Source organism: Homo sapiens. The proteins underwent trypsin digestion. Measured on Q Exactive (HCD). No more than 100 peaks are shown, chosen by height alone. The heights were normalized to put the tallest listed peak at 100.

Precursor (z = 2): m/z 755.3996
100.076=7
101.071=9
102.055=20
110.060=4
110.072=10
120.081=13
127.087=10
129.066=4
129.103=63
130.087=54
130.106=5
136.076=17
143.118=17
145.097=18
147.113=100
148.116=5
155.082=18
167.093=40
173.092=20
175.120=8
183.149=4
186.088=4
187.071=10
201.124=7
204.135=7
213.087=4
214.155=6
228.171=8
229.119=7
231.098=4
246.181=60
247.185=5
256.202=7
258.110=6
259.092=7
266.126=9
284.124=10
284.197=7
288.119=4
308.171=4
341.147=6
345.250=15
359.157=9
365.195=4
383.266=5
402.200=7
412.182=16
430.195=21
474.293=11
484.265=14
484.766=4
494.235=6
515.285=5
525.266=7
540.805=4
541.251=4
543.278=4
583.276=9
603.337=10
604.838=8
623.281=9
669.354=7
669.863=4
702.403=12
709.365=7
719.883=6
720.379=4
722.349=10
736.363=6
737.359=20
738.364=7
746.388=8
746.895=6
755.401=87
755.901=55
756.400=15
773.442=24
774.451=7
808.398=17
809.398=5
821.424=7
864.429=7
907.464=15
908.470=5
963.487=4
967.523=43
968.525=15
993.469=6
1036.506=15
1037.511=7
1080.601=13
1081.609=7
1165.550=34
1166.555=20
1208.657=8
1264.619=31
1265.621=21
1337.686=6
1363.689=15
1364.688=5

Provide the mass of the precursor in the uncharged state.
By the relation M = (m/z − 1.00728) × 2, M is 1508.785 Da.

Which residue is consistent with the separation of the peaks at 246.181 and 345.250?
The interval measures 99.069 and matches valine (V), residue mass 99.068.

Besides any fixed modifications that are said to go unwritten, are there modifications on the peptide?
Yes. Reportable: carbamidomethylation on H7.

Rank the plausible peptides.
{"ATEGAIH(+57.02)AVEEVVK": "strong, 90%"}

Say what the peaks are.
y(1) 147.113
y(2) 246.181
y(3) 345.250
y(4) 474.293
y(5) 603.337
y(6) 702.403
y(7) 773.442
y(8) 967.523
y(8)^2 484.265
y(9) 1080.601
y(9)^2 540.805
y(11) 1208.657
y(11)^2 604.838
y(12)^2 669.354
y(13)^2 719.883
b(2) 173.092
b(4) 359.157
b(5) 430.195
b(6) 543.278
b(7) 737.359
b(8) 808.398
b(9) 907.464
b(10) 1036.506
b(11) 1165.550
b(11)^2 583.276
b(12) 1264.619
b(13) 1363.689
y(1)-H2O 129.103
y(1)-NH3 130.087
y(2)-H2O 228.171
b(2)-H2O 155.082
b(3)-H2O 284.124
b(4)-H2O 341.147
b(5)-H2O 412.182
b(6)-H2O 525.266
a(2) 145.097
a(5) 402.200
a(6) 515.285
a(7) 709.365
precursor-H2O^2 746.388
precursor^2 755.401
internal GA-CO 101.071
internal GA 129.066
internal EG 187.071
internal VE-CO 201.124
internal TE-H2O 213.087
internal VE 229.119
internal TE 231.098
internal EGA 258.110
internal EE 259.092
internal H(+57.02)A 266.126
internal TEG 288.119
internal IH(+57.02) 308.171
internal H(+57.02)AV 365.195
internal H(+57.02)AVE 494.235
immonium E 102.055
immonium H 110.072
y(1)-H2O M+1 130.106
y(1) M+1 148.116
y(2) M+1 247.185
y(8)^2 M+1 484.766
y(13)^2 M+1 720.379
b(7) M+1 738.364
precursor-H2O^2 M+1 746.895
precursor^2 M+1 755.901
precursor^2 M+2 756.400
y(7) M+1 774.451
b(8) M+1 809.398
b(9) M+1 908.470
y(8) M+1 968.525
b(10) M+1 1037.511
y(9) M+1 1081.609
b(11) M+1 1166.555
b(12) M+1 1265.621
b(13) M+1 1364.688

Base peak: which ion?
That's y(1) at m/z 147.113, in other words the last residue (K), charge 1+.

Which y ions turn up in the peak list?
y1, y2, y3, y4, y5, y6, y7, y8, y9, y11, y12 and y13.

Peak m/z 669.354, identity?
The ion observed at m/z 669.354 is y(12)^2. It represents the last 12 residues (EGAIHAVEEVVK), charge 2+.

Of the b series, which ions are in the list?
b2, b4, b5, b6, b7, b8, b9, b10, b11, b12 and b13.